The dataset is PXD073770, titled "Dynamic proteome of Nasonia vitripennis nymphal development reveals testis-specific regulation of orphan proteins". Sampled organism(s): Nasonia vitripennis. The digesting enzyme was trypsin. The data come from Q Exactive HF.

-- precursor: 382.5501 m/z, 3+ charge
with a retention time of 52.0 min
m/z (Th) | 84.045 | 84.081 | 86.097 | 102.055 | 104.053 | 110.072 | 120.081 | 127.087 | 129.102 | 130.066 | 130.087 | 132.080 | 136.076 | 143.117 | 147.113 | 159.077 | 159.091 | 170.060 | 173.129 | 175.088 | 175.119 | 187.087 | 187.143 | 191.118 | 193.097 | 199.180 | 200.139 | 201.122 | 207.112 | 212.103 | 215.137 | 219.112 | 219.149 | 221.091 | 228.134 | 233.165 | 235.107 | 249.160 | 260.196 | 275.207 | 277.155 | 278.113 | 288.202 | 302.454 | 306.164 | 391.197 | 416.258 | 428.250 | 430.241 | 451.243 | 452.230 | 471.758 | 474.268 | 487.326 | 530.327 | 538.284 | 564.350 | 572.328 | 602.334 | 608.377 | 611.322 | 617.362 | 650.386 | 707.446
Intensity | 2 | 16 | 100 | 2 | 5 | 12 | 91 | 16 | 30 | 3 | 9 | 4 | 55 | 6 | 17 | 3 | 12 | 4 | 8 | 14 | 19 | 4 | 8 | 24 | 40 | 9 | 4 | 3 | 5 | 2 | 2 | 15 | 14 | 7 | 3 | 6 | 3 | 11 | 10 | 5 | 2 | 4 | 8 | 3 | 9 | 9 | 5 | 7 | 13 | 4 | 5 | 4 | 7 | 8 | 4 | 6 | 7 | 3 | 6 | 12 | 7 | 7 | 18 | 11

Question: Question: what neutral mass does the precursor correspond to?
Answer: Mass (neutral) 1144.628 Da, computed as (m/z − 1.00728) × 3.

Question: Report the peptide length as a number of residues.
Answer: 10 amino acid residues.

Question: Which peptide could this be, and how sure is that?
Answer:
* GYAFVSFVKK, very high

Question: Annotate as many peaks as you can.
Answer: 84.081: imm(K-NH3), 120.081: imm(F), 129.102: y1-H2O, 130.087: y1-NH3, 136.076: imm(Y), 147.113: y1, 193.097: a2, 221.091: b2, 275.207: y2, 608.377: y5, 707.446: y6

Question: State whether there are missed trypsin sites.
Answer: 1 left uncut: after K9.